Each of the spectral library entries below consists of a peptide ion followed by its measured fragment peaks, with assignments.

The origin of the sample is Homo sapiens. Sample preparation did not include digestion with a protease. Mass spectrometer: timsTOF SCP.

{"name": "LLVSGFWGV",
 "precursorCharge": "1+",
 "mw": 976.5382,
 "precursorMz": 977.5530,
 "peaks": {"292.134": [14, "SGF internal"], "300.194": [9, "LVS internal"], "326.245": [11, "b3"], "329.225": 11, "344.163": 18, "361.189": [28, "y3"], "363.205": 16, "371.230": 16, "373.189": 10, "391.180": [22, "GFW internal"], "405.218": 36, "413.260": 16, "428.296": 11, "431.268": 11, "450.216": 10, "452.294": [14, "b5-H2O"], "460.206": 16, "462.245": 9, "467.312": 8, "470.295": [23, "b5"], "476.287": 26, "478.211": [59, "SGFW internal"], "486.268": 10, "490.303": 20, "500.286": 11, "504.283": 56, "507.236": 10, "508.254": [16, "y4"], "515.326": 13, "517.221": 12, "518.299": 45, "519.291": 14, "535.233": 36, "546.280": 27, "549.278": 16, "565.286": [15, "y5"], "573.295": 19, "577.279": 31, "589.371": [73, "a6"], "591.289": 42, "599.364": [19, "b6-H2O"], "606.300": 10, "611.359": 12, "614.371": 9, "617.367": [100, "b6"], "634.295": [10, "y6-H2O"], "645.337": 8, "652.301": [24, "y6"], "662.371": 8, "674.352": 9, "677.390": 9, "685.389": 12, "690.366": 17, "704.378": 34, "731.425": 10, "751.379": [10, "y7"], "758.423": 16, "760.393": 9, "775.447": [25, "a7"], "776.460": [10, "a7 13C"], "785.436": [10, "b7-H2O"], "803.452": [81, "b7"], "860.468": [45, "b8"], "958.565": 10}}
Confidence: near certain

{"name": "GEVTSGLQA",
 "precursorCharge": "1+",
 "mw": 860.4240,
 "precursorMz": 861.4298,
 "peaks": {"331.202": [9, "y3"], "359.203": 9, "387.175": 16, "388.223": [5, "y4"], "411.191": 6, "416.198": 5, "437.191": 4, "456.243": 7, "461.239": 5, "468.237": 7, "470.221": 10, "474.235": [4, "b5"], "475.253": [29, "y5"], "487.249": 12, "497.280": 4, "505.218": 4, "509.234": 10, "513.232": [9, "b6-H2O"], "515.287": 4, "517.272": 4, "522.235": 4, "525.267": 7, "527.251": 5, "531.249": [13, "b6"], "539.286": 4, "544.283": 10, "559.191": 4, "560.266": 4, "567.237": 4, "572.268": 8, "576.303": [37, "y6"], "580.329": 5, "608.302": 8, "615.275": 8, "616.330": [47, "a7"], "620.331": 4, "626.314": [40, "b7-H2O"], "638.279": 4, "643.293": 5, "644.327": [100, "b7"], "658.274": 5, "661.361": 7, "662.248": 4, "673.320": 12, "674.304": 4, "675.368": [7, "y7"], "678.266": 6, "683.306": 6, "693.327": 4, "700.340": 5, "713.259": 4, "719.332": 5, "744.391": [10, "a8"], "754.375": [19, "b8-H2O"], "765.321": 5, "772.391": [45, "b8"], "783.315": 5, "819.439": 5, "826.418": 4, "843.434": [18, "prec-H2O"], "844.289": 12, "845.369": 8, "863.328": 24, "863.469": 89}}
Confidence: very likely

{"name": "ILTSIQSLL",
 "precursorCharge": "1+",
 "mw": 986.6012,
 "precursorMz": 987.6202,
 "peaks": {"227.176": [11, "b2"], "242.155": [10, "IQ internal"], "284.164": [29, "LTS-H2O internal"], "296.196": 12, "302.175": [9, "LTS internal"], "310.217": 7, "311.176": [25, "SIQ-H2O internal"], "328.227": [14, "b3"], "329.189": [30, "SIQ internal"], "353.214": 13, "369.259": 15, "371.203": 8, "379.238": 30, "380.229": 8, "386.168": 8, "387.263": [12, "a4"], "394.187": 9, "397.246": [100, "b4-H2O"], "407.228": 8, "409.287": 9, "415.259": [29, "b4"], "425.246": 12, "430.232": [24, "TSIQ internal"], "442.267": [30, "y4-H2O"], "460.279": [32, "y4"], "464.304": 7, "482.224": 9, "482.335": 13, "483.314": 25, "492.323": 26, "499.254": 12, "500.336": 9, "501.343": 15, "508.291": 9, "510.331": [66, "b5-H2O"], "511.317": 31, "517.262": 10, "525.310": 9, "528.340": [28, "b5"], "543.312": 28, "556.338": [9, "y5-NH3"], "561.333": 15, "577.286": 9, "579.352": 17, "594.327": 37, "597.364": 10, "612.336": 16, "620.367": 8, "624.376": 10, "628.396": 12, "630.346": 25, "642.386": [12, "y6-H2O"], "656.400": [19, "b6"], "689.396": 12, "697.412": 9, "707.404": 17, "725.419": [57, "b7-H2O"], "743.436": [52, "b7"], "804.467": 10, "810.510": 15, "821.494": 7, "838.505": [12, "b8-H2O"], "970.605": [13, "prec-NH3"], "989.568": 15}}
Confidence: very likely

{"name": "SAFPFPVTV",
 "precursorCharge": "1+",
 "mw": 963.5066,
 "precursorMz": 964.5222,
 "peaks": {"219.135": [2, "y2"], "245.132": [4, "FP internal"], "270.187": 1, "280.168": [1, "PVT-H2O internal"], "298.175": [6, "PVT internal"], "306.148": [3, "b3"], "314.156": 2, "317.178": 2, "337.190": 1, "344.172": 3, "359.206": 1, "385.195": 3, "397.249": [7, "y4-H2O"], "403.200": [9, "b4"], "408.200": 2, "413.252": 3, "415.256": [60, "y4"], "441.251": [8, "PFPV internal"], "445.241": [1, "FPVT internal"], "490.995": 1, "502.265": 1, "504.276": 1, "515.305": 2, "522.271": [8, "a5"], "524.285": 2, "528.281": 1, "542.297": [7, "PFPVT internal"], "550.267": [16, "b5"], "560.317": 3, "562.322": [6, "y5"], "581.309": 2, "588.324": 2, "595.360": 1, "597.163": 1, "599.316": 5, "603.311": 1, "619.335": 1, "638.122": 1, "647.320": [10, "b6"], "654.243": 1, "659.377": [100, "y6"], "680.270": 1, "683.309": 2, "689.362": 2, "706.339": 1, "718.390": [8, "a7"], "721.151": 2, "728.377": [2, "b7-H2O"], "746.388": [35, "b7"], "747.471": 1, "763.413": 1, "774.419": 2, "792.434": 2, "806.448": [21, "y7"], "820.433": 1, "829.426": [3, "b8-H2O"], "847.436": [13, "b8"], "884.485": 1, "928.523": 1, "946.512": [2, "prec-H2O"], "947.483": [4, "prec-NH3"]}}
Confidence: near certain